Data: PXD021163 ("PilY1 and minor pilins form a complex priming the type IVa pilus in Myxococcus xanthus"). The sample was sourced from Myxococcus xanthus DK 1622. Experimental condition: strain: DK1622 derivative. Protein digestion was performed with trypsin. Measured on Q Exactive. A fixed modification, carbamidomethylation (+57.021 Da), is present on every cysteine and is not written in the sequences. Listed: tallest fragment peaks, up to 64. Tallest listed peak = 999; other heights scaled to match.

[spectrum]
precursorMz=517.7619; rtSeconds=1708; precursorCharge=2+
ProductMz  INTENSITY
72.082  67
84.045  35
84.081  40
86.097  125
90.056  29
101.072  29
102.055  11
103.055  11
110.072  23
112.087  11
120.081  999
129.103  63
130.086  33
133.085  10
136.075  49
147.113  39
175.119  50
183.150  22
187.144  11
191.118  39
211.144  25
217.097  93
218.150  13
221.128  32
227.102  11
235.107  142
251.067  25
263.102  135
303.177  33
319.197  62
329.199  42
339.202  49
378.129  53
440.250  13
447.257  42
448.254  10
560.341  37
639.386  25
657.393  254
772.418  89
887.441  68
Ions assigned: 147.113 [y1], 218.150 [y2], 319.197 [y3], 447.257 [y4], 560.341 [y5], 657.393 [y6], 329.199 [y6++], 772.418 [y7], 887.441 [y8], 263.102 [b2], 378.129 [b3], 129.103 [y1-H2O], 130.086 [y1-NH3], 639.386 [y6-H2O], 235.107 [a2], 183.150 [internal-PL-CO], 211.144 [internal-PL], 339.202 [internal-PLQ], 440.250 [internal-PLQT], 84.045 [imm(Q-NH3)], 84.081 [imm(K-NH3)], 86.097 [imm(L/I)], 101.072 [imm(Q)], 120.081 [imm(F)]
Call: FDDPLQTAK [0.99]
Modified residues: none; Molecular formula: C46H71N11O16; Theoretical neutral mass: 1033.5080 Da; Explained intensity: 83%; Cleavages seen: 8 of 8; From protein: 2',3'-cyclic-nucleotide 2'-phosphodiesterase (MXAN_6266, Q1CYX8)